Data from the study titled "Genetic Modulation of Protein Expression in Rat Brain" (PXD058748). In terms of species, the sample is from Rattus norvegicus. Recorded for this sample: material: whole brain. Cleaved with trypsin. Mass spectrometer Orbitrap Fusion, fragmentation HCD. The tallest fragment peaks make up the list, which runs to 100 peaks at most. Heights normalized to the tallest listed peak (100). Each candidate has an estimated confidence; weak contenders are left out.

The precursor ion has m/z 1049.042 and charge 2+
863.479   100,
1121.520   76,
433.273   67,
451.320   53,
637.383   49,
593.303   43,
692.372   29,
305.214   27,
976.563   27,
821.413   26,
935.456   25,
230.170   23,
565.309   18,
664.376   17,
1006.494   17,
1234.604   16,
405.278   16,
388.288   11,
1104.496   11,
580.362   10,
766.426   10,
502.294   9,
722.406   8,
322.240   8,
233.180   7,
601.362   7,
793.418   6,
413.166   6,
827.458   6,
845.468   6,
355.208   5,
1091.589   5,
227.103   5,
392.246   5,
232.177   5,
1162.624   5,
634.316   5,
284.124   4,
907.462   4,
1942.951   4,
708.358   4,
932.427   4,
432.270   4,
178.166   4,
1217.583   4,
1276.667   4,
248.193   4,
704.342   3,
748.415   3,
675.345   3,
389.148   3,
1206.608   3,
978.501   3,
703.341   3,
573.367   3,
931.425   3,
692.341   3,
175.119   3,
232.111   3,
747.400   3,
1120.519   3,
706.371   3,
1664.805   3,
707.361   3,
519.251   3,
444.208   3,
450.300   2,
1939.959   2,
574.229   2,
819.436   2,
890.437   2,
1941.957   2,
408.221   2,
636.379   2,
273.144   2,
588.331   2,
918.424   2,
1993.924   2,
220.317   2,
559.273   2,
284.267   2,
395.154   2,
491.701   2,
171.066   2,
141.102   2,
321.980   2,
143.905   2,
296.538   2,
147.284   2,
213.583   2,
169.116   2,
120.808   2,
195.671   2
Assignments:
863.479 y(5)
1121.520 b(7)
433.273 b(1)
451.320 y(1)
637.383 y(3)
593.303 b(2)
692.372 b(3)
305.214 intact tag
976.563 y(6)
821.413 b(4)
935.456 b(5)
565.309 a(2)
664.376 a(3)
1006.494 b(6)
1234.604 b(8)
405.278 a(1)
1104.496 b(7)-NH3
580.362 y(2)
766.426 y(4)
793.418 a(4)
413.166 int(PEGE)
845.468 y(5)-H2O
1091.589 y(7)
227.103 int(PE)
1162.624 y(8)
284.124 int(PEG)
907.462 a(5)
1217.583 b(8)-NH3
1276.667 y(9)
748.415 y(4)-H2O
675.345 b(3)-NH3
389.148 int(C[+57.0215]VE)
1206.608 a(8)
978.501 a(6)
1664.805 y(12)
918.424 b(5)-NH3
Possible sequences:
- [+304.2071]-QC[+57.0215]VENADLPEGEK[+304.2071] (99%)
Theoretical neutral mass: 2096.0705 Da
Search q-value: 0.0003
Source protein: 26S proteasome non-ATPase regulatory subunit 1 (Psmd1, O88761)
Residues: 111-123
Protein's organism: Rattus norvegicus
Measured neutral mass: 2096.069 Da